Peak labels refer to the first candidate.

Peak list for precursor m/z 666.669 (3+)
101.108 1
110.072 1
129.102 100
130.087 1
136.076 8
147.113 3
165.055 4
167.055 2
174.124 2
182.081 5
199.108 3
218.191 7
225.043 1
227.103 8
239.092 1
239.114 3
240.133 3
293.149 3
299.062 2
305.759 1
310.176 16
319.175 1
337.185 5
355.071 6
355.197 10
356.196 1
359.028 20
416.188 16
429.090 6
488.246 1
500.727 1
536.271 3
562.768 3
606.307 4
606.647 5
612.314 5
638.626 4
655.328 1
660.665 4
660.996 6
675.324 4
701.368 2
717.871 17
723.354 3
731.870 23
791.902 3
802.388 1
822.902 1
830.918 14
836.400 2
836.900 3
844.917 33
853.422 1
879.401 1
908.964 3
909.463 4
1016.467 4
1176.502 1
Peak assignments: 182.081: y1 +Y, 310.176: y2 +K, 536.271: y4 +PE, 791.902: y13 2+, 416.188: b4, 562.768: b9 2+, 675.324: b12 2+ +PAG, 731.870: b13 2+ +L, 844.917: b15 2+ +PE, 908.964: b16 2+ +K, 293.149: y2-NH3, 723.354: b13-NH3 2+, 836.400: b15-NH3 2+, 660.665: p-H2O 3+, 660.996: p-NH3 3+, 337.185: PEK-H2O internal, 355.197: PEK internal, 101.108: immonium K, 110.072: immonium H, 136.076: immonium Y, 836.900: b15-NH3 2+ isotope, 909.463: b16 2+ isotope
Proposed sequence: SGRDPNH(cam)FRPAGLPEKY [outside chance]

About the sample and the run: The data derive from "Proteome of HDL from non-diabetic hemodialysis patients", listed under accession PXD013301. Organism: Homo sapiens. The study characterises the protein composition of HDL particles isolated from plasma of non-diabetic hemodialysis patients and compares it with HDL from healthy potential kidney donors. Label-free quantification identifies HDL proteins that are more or less abundant in hemodialysis patients. The sample: material: HDL from plasma; clinical group: hemodialysis, non-diabetic. Proteolysis: trypsin. Spectrometer: Q Exactive.